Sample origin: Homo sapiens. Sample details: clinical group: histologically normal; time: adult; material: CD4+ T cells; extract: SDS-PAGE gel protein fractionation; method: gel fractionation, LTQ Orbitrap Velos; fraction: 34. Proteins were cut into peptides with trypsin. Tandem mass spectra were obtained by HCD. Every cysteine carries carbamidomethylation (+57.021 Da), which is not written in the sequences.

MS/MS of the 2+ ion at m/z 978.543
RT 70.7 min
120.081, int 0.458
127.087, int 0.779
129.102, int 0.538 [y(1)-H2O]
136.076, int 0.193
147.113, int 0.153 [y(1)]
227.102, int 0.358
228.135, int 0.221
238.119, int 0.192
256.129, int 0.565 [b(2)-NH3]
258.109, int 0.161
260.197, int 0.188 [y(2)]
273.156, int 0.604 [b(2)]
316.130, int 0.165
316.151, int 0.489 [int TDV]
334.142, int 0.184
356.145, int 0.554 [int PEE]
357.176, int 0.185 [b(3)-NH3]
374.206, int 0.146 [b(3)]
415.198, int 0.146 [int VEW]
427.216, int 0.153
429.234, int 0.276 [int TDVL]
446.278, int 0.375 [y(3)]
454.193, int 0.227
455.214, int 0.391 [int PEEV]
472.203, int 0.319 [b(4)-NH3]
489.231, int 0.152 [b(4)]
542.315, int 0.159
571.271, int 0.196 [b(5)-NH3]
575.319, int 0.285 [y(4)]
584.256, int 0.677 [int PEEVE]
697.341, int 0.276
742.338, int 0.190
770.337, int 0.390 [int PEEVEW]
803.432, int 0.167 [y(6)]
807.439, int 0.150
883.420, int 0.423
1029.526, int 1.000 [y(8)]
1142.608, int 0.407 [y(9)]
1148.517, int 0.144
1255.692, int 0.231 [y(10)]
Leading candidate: (+43.01)-TKTDVLILPEEVEWIK
Chance of being right: 0.95
Modified residues: carbamylation on the N-terminus; Calculated mass: 1955.0615 Da; Matched intensity: 66%; Cleavages seen: 11 of 15; Neutral mass: 1955.071 Da; Order not shown by the fragments: T1-K2, V5-L6, P9-E10, E11-V12